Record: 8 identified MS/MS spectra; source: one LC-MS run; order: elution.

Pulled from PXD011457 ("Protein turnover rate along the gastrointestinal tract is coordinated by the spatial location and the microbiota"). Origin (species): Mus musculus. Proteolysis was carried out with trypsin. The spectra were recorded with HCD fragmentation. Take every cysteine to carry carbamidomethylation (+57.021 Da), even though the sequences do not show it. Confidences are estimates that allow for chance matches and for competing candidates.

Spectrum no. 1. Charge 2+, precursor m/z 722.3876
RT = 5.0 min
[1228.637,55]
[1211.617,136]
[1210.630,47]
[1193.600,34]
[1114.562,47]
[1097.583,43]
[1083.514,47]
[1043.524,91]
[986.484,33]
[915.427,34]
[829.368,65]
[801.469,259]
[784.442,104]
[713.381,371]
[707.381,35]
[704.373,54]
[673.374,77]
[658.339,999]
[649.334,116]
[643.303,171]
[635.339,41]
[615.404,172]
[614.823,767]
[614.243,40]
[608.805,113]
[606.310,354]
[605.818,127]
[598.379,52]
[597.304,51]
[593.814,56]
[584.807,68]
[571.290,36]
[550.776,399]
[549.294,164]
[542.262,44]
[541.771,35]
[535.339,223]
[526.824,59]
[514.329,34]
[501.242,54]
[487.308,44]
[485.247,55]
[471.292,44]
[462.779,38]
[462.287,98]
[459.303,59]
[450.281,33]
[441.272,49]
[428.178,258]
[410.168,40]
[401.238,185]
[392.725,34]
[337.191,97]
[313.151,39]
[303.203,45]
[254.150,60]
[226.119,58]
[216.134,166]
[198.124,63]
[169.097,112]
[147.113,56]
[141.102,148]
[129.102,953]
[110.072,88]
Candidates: {"SKPAGSDGERRGVK": "90%"}
Order not fixed by the main ion series: S1-K2, P3-D7, G8-E9, G12-V13
Peak identities:
[1228.637,55] y12
[1211.617,136] y12-NH3
[1210.630,47] y12-H2O
[1193.600,34] ?
[1114.562,47] y11-NH3
[1097.583,43] ?
[1083.514,47] ?
[1043.524,91] y10-NH3
[986.484,33] ?
[915.427,34] ?
[829.368,65] b9
[801.469,259] y7
[784.442,104] y7-NH3
[713.381,371] precursor-H2O++
[707.381,35] ?
[704.373,54] ?
[673.374,77] ?
[658.339,999] ?
[649.334,116] b13++
[643.303,171] b7
[635.339,41] ?
[615.404,172] y5
[614.823,767] y12++
[614.243,40] ?
[608.805,113] ?
[606.310,354] y12-NH3++
[605.818,127] y12-H2O++
[598.379,52] y5-NH3
[597.304,51] ?
[593.814,56] ?
[584.807,68] ?
[571.290,36] b11++
[550.776,399] ?
[549.294,164] ?
[542.262,44] ?
[541.771,35] ?
[535.339,223] ?
[526.824,59] ?
[514.329,34] ?
[501.242,54] ?
[487.308,44] ?
[485.247,55] ?
[471.292,44] ?
[462.779,38] ?
[462.287,98] ?
[459.303,59] y4
[450.281,33] ?
[441.272,49] ?
[428.178,258] internal PAGSD
[410.168,40] ?
[401.238,185] y7++
[392.725,34] y7-NH3++
[337.191,97] ?
[313.151,39] b7-H2O++
[303.203,45] y3
[254.150,60] ?
[226.119,58] internal PAG
[216.134,166] b2
[198.124,63] b2-H2O
[169.097,112] internal PA
[147.113,56] y1
[141.102,148] internal PA-CO
[129.102,953] y1-H2O
[110.072,88] ?

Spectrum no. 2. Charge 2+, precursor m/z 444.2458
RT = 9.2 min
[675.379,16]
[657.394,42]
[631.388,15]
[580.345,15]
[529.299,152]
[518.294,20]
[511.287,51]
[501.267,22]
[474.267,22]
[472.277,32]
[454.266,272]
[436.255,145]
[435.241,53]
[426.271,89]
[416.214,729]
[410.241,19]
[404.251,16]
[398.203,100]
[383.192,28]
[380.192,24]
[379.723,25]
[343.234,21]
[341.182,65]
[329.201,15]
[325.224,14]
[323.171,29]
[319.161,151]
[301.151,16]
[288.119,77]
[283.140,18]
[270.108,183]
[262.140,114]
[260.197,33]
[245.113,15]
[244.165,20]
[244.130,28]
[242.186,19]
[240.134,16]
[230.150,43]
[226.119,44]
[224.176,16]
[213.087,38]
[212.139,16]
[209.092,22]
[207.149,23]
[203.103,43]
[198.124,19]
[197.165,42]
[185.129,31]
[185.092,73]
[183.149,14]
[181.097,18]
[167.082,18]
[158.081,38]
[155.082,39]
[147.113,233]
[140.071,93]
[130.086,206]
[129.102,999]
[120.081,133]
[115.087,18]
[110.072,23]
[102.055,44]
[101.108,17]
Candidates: {"ETKLPGDK": "99%"}
Order not fixed by the main ion series: none
Peak identities:
[675.379,16] ?
[657.394,42] y6
[631.388,15] ?
[580.345,15] ?
[529.299,152] y5
[518.294,20] ?
[511.287,51] y5-H2O
[501.267,22] ?
[474.267,22] ?
[472.277,32] b4
[454.266,272] b4-H2O
[436.255,145] ?
[435.241,53] precursor-H2O++
[426.271,89] ?
[416.214,729] y4
[410.241,19] ?
[404.251,16] ?
[398.203,100] y4-H2O
[383.192,28] internal LPGD
[380.192,24] ?
[379.723,25] y7++
[343.234,21] internal TKL
[341.182,65] b3-H2O
[329.201,15] y6++
[325.224,14] internal TKL-H2O
[323.171,29] ?
[319.161,151] y3
[301.151,16] y3-H2O
[288.119,77] ?
[283.140,18] ?
[270.108,183] internal PGD
[262.140,114] y2
[260.197,33] ?
[245.113,15] y2-NH3
[244.165,20] ?
[244.130,28] y2-H2O
[242.186,19] internal KL
[240.134,16] ?
[230.150,43] internal TK
[226.119,44] ?
[224.176,16] ?
[213.087,38] b2-H2O
[212.139,16] internal TK-H2O
[209.092,22] ?
[207.149,23] ?
[203.103,43] a2
[198.124,19] ?
[197.165,42] ?
[185.129,31] ?
[185.092,73] ?
[183.149,14] ?
[181.097,18] ?
[167.082,18] ?
[158.081,38] ?
[155.082,39] internal PG
[147.113,233] y1
[140.071,93] ?
[130.086,206] y1-NH3
[129.102,999] y1-H2O
[120.081,133] ?
[115.087,18] ?
[110.072,23] ?
[102.055,44] a1
[101.108,17] Imm-K

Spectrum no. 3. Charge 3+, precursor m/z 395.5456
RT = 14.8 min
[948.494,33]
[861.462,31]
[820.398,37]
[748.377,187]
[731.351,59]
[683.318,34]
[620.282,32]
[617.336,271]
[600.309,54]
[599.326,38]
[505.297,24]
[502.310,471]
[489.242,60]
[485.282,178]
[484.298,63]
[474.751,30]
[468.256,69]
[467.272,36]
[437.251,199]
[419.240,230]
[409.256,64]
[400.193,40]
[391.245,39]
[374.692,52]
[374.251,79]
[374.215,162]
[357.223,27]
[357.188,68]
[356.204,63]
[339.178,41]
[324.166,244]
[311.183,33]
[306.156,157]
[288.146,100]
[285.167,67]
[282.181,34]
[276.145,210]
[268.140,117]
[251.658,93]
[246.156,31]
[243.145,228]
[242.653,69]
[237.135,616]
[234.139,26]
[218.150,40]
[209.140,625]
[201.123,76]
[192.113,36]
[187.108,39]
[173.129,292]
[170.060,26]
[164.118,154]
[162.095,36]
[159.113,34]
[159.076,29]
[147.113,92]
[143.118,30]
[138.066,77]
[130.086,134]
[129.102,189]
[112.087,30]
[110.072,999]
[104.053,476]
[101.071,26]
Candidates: {"HVSLMDQRAK": "99%"}
Order not fixed by the main ion series: H1-V2
Peak identities:
[948.494,33] y8
[861.462,31] y7
[820.398,37] ?
[748.377,187] y6
[731.351,59] y6-NH3
[683.318,34] b6
[620.282,32] ?
[617.336,271] y5
[600.309,54] y5-NH3
[599.326,38] y5-H2O
[505.297,24] ?
[502.310,471] y4
[489.242,60] ?
[485.282,178] y4-NH3
[484.298,63] y4-H2O
[474.751,30] y8++
[468.256,69] ?
[467.272,36] ?
[437.251,199] b4
[419.240,230] b4-H2O
[409.256,64] a4
[400.193,40] internal DQR
[391.245,39] ?
[374.692,52] y6++
[374.251,79] y3
[374.215,162] ?
[357.223,27] y3-NH3
[357.188,68] ?
[356.204,63] internal QRA
[339.178,41] ?
[324.166,244] b3
[311.183,33] ?
[306.156,157] b3-H2O
[288.146,100] ?
[285.167,67] internal QR
[282.181,34] ?
[276.145,210] ?
[268.140,117] ?
[251.658,93] y4++
[246.156,31] ?
[243.145,228] y4-NH3++
[242.653,69] ?
[237.135,616] b2
[234.139,26] ?
[218.150,40] y2
[209.140,625] a2
[201.123,76] y2-NH3
[192.113,36] ?
[187.108,39] internal VS
[173.129,292] ?
[170.060,26] ?
[164.118,154] ?
[162.095,36] ?
[159.113,34] internal VS-CO
[159.076,29] ?
[147.113,92] y1
[143.118,30] ?
[138.066,77] ?
[130.086,134] y1-NH3
[129.102,189] y1-H2O
[112.087,30] Imm-R-NH3
[110.072,999] Imm-H
[104.053,476] Imm-M
[101.071,26] Imm-Q

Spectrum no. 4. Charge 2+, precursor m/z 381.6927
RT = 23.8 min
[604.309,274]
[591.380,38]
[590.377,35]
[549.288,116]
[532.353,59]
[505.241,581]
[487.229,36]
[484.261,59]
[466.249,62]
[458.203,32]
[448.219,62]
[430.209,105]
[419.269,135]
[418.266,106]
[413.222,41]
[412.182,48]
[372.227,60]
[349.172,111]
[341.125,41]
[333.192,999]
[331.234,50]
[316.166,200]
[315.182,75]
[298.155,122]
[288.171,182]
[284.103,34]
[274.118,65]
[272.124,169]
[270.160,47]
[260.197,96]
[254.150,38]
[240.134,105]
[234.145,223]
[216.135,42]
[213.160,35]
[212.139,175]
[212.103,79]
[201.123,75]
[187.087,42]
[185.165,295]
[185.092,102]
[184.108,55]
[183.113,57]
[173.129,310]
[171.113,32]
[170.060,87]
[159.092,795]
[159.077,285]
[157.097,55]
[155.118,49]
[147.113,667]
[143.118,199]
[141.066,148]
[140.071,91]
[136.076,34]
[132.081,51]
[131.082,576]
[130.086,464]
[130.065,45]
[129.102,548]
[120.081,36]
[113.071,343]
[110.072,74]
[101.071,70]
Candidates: {"GTVGDWK": "99%"}
Order not fixed by the main ion series: G1-T2
Peak identities:
[604.309,274] y5
[591.380,38] ?
[590.377,35] ?
[549.288,116] ?
[532.353,59] ?
[505.241,581] y4
[487.229,36] y4-H2O
[484.261,59] ?
[466.249,62] ?
[458.203,32] internal VGDW
[448.219,62] y3
[430.209,105] y3-H2O
[419.269,135] ?
[418.266,106] ?
[413.222,41] ?
[412.182,48] b5-H2O
[372.227,60] ?
[349.172,111] ?
[341.125,41] ?
[333.192,999] y2
[331.234,50] ?
[316.166,200] y2-NH3
[315.182,75] y2-H2O
[298.155,122] ?
[288.171,182] ?
[284.103,34] ?
[274.118,65] ?
[272.124,169] internal VGD
[270.160,47] ?
[260.197,96] ?
[254.150,38] ?
[240.134,105] b3-H2O
[234.145,223] ?
[216.135,42] ?
[213.160,35] ?
[212.139,175] ?
[212.103,79] ?
[201.123,75] internal TV
[187.087,42] ?
[185.165,295] ?
[185.092,102] ?
[184.108,55] ?
[183.113,57] internal TV-H2O
[173.129,310] internal TV-CO
[171.113,32] ?
[170.060,87] ?
[159.092,795] Imm-W
[159.077,285] b2
[157.097,55] internal VG
[155.118,49] ?
[147.113,667] y1
[143.118,199] ?
[141.066,148] b2-H2O
[140.071,91] ?
[136.076,34] ?
[132.081,51] ?
[131.082,576] a2
[130.086,464] y1-NH3
[130.065,45] ?
[129.102,548] y1-H2O
[120.081,36] ?
[113.071,343] ?
[110.072,74] ?
[101.071,70] ?

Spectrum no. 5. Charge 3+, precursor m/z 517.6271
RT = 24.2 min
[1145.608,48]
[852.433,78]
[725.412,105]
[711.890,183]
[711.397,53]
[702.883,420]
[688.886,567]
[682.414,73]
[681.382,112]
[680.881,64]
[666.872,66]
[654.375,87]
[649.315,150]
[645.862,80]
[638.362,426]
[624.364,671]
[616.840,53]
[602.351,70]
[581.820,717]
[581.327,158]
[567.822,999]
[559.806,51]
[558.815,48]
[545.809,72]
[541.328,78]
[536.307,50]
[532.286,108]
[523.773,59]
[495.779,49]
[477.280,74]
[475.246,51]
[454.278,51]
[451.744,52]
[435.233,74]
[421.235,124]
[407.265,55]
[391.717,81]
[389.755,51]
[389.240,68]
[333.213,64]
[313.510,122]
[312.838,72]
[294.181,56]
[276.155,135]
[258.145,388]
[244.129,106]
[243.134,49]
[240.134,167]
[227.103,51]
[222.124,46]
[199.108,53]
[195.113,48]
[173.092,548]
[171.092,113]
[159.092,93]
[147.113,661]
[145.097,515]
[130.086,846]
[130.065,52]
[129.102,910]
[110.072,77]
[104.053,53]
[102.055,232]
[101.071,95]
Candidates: {"TAAPERRSPPVLEK": "99%"}
Order not fixed by the main ion series: P4-E5
Peak identities:
[1145.608,48] b11-NH3
[852.433,78] b8-NH3
[725.412,105] y13++
[711.890,183] ?
[711.397,53] ?
[702.883,420] b13++
[688.886,567] ?
[682.414,73] y6
[681.382,112] y12-NH3++
[680.881,64] ?
[666.872,66] ?
[654.375,87] y11++
[649.315,150] ?
[645.862,80] y11-NH3++
[638.362,426] b12++
[624.364,671] ?
[616.840,53] ?
[602.351,70] ?
[581.820,717] b11++
[581.327,158] ?
[567.822,999] ?
[559.806,51] ?
[558.815,48] ?
[545.809,72] ?
[541.328,78] y9++
[536.307,50] internal PPVLE
[532.286,108] b10++
[523.773,59] b10-NH3++
[495.779,49] ?
[477.280,74] ?
[475.246,51] b9-NH3++
[454.278,51] ?
[451.744,52] ?
[435.233,74] b8++
[421.235,124] ?
[407.265,55] internal PPVL
[391.717,81] b7++
[389.755,51] ?
[389.240,68] y3
[333.213,64] ?
[313.510,122] ?
[312.838,72] ?
[294.181,56] internal PPV
[276.155,135] y2
[258.145,388] y2-H2O
[244.129,106] b3
[243.134,49] internal LE
[240.134,167] internal AAP
[227.103,51] internal PE
[222.124,46] ?
[199.108,53] internal PE-CO
[195.113,48] internal PP
[173.092,548] b2
[171.092,113] ?
[159.092,93] ?
[147.113,661] y1
[145.097,515] a2
[130.086,846] y1-NH3
[130.065,52] ?
[129.102,910] y1-H2O
[110.072,77] ?
[104.053,53] ?
[102.055,232] Imm-E
[101.071,95] ?

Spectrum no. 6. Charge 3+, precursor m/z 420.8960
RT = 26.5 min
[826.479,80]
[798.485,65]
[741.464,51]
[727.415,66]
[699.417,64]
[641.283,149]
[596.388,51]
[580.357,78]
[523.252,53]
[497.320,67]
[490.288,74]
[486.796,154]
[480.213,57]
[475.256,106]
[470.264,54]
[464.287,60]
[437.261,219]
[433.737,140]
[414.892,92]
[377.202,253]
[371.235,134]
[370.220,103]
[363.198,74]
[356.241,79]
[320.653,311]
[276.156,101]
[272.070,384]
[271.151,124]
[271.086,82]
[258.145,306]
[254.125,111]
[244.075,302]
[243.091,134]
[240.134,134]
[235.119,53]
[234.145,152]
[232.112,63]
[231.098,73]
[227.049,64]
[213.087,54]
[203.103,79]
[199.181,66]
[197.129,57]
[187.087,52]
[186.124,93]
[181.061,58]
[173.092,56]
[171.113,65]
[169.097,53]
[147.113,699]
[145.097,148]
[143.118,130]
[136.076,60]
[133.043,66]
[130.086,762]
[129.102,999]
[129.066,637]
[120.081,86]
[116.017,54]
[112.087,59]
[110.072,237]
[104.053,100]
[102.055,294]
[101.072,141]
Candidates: {"QCVNRIITEK": "99%"}
Order not fixed by the main ion series: Q1-C2, N4-I6
Peak identities:
[826.479,80] ?
[798.485,65] ?
[741.464,51] y6-H2O
[727.415,66] ?
[699.417,64] ?
[641.283,149] b5-NH3
[596.388,51] ?
[580.357,78] ?
[523.252,53] ?
[497.320,67] internal NRII
[490.288,74] y4
[486.796,154] y8++
[480.213,57] ?
[475.256,106] ?
[470.264,54] ?
[464.287,60] ?
[437.261,219] y7++
[433.737,140] b7-H2O++
[414.892,92] precursor-H2O+++
[377.202,253] y3
[371.235,134] y6-H2O++
[370.220,103] internal VNR
[363.198,74] ?
[356.241,79] ?
[320.653,311] b5-H2O++
[276.156,101] y2
[272.070,384] b2-NH3
[271.151,124] internal NR
[271.086,82] b2-H2O
[258.145,306] y2-H2O
[254.125,111] ?
[244.075,302] ?
[243.091,134] ?
[240.134,134] ?
[235.119,53] ?
[234.145,152] ?
[232.112,63] ?
[231.098,73] internal TE
[227.049,64] ?
[213.087,54] internal TE-H2O
[203.103,79] internal TE-CO
[199.181,66] ?
[197.129,57] ?
[187.087,52] ?
[186.124,93] ?
[181.061,58] ?
[173.092,56] ?
[171.113,65] ?
[169.097,53] ?
[147.113,699] y1
[145.097,148] ?
[143.118,130] ?
[136.076,60] ?
[133.043,66] Imm-C(cam)
[130.086,762] y1-NH3
[129.102,999] y1-H2O
[129.066,637] ?
[120.081,86] ?
[116.017,54] ?
[112.087,59] Imm-R-NH3
[110.072,237] ?
[104.053,100] ?
[102.055,294] Imm-E
[101.072,141] a1

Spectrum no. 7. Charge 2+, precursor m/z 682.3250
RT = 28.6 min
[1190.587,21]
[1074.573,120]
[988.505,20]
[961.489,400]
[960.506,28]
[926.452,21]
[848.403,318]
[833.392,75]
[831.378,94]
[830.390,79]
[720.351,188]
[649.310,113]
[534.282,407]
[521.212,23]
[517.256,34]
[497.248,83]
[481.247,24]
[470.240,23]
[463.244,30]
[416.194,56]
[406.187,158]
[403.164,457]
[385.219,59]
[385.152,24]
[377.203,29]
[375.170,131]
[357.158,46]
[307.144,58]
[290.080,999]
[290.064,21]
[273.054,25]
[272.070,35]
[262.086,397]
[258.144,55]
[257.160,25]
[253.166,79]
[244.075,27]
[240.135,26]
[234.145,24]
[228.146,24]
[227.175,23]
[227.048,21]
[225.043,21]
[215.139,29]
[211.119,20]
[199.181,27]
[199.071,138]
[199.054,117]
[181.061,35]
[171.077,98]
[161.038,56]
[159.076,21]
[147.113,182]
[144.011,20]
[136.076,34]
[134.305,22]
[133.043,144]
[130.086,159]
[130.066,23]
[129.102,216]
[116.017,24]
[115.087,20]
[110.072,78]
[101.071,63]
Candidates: {"CEILQADARCK": "99%"}
Order not fixed by the main ion series: C1-E2
Peak identities:
[1190.587,21] ?
[1074.573,120] y9
[988.505,20] ?
[961.489,400] y8
[960.506,28] ?
[926.452,21] ?
[848.403,318] y7
[833.392,75] ?
[831.378,94] y7-NH3
[830.390,79] y7-H2O
[720.351,188] y6
[649.310,113] y5
[534.282,407] y4
[521.212,23] ?
[517.256,34] y4-NH3
[497.248,83] ?
[481.247,24] y8++
[470.240,23] ?
[463.244,30] y3
[416.194,56] y7-NH3++
[406.187,158] ?
[403.164,457] b3
[385.219,59] ?
[385.152,24] b3-H2O
[377.203,29] ?
[375.170,131] a3
[357.158,46] ?
[307.144,58] y2
[290.080,999] b2
[290.064,21] ?
[273.054,25] ?
[272.070,35] b2-H2O
[262.086,397] a2
[258.144,55] ?
[257.160,25] ?
[253.166,79] ?
[244.075,27] ?
[240.135,26] ?
[234.145,24] ?
[228.146,24] internal AR
[227.175,23] internal IL
[227.048,21] ?
[225.043,21] ?
[215.139,29] ?
[211.119,20] ?
[199.181,27] internal IL-CO
[199.071,138] ?
[199.054,117] ?
[181.061,35] ?
[171.077,98] ?
[161.038,56] ?
[159.076,21] ?
[147.113,182] y1
[144.011,20] ?
[136.076,34] ?
[134.305,22] ?
[133.043,144] a1
[130.086,159] y1-NH3
[130.066,23] ?
[129.102,216] y1-H2O
[116.017,24] ?
[115.087,20] ?
[110.072,78] ?
[101.071,63] Imm-Q

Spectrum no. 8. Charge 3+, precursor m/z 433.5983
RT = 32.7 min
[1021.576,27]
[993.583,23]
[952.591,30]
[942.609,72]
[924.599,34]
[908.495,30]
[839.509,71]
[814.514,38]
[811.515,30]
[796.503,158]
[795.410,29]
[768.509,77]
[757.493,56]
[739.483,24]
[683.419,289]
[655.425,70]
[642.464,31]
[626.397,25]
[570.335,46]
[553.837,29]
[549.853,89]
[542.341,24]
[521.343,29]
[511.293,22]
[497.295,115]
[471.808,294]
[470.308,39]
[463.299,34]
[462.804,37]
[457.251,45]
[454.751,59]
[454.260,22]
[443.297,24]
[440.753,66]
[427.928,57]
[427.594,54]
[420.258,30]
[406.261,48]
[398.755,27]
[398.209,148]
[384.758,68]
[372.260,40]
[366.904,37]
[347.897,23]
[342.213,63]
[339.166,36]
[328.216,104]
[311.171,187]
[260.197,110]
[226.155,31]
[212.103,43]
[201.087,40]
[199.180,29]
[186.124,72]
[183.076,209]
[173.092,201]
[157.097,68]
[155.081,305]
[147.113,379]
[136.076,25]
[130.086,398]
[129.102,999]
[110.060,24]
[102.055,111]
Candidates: {"EAGVGKDRILIK": "99%"}
Order not fixed by the main ion series: E1-A2, R8-L10
Peak identities:
[1021.576,27] b10-H2O
[993.583,23] ?
[952.591,30] ?
[942.609,72] y8
[924.599,34] y8-H2O
[908.495,30] b9-H2O
[839.509,71] ?
[814.514,38] ?
[811.515,30] ?
[796.503,158] ?
[795.410,29] b8-H2O
[768.509,77] ?
[757.493,56] y6
[739.483,24] y6-H2O
[683.419,289] ?
[655.425,70] ?
[642.464,31] y5
[626.397,25] ?
[570.335,46] ?
[553.837,29] ?
[549.853,89] y10++
[542.341,24] ?
[521.343,29] y9++
[511.293,22] b10-H2O++
[497.295,115] ?
[471.808,294] y8++
[470.308,39] ?
[463.299,34] y8-NH3++
[462.804,37] y8-H2O++
[457.251,45] internal GKDR
[454.751,59] b9-H2O++
[454.260,22] ?
[443.297,24] y7++
[440.753,66] ?
[427.928,57] precursor-H2O+++ iso1
[427.594,54] precursor-H2O+++
[420.258,30] ?
[406.261,48] ?
[398.755,27] ?
[398.209,148] b8-H2O++
[384.758,68] ?
[372.260,40] ?
[366.904,37] y10+++
[347.897,23] y9+++
[342.213,63] internal GVGK
[339.166,36] b4-H2O
[328.216,104] ?
[311.171,187] ?
[260.197,110] y2
[226.155,31] ?
[212.103,43] ?
[201.087,40] b2
[199.180,29] ?
[186.124,72] internal GK
[183.076,209] b2-H2O
[173.092,201] a2
[157.097,68] internal GV
[155.081,305] ?
[147.113,379] y1
[136.076,25] ?
[130.086,398] y1-NH3
[129.102,999] y1-H2O
[110.060,24] ?
[102.055,111] a1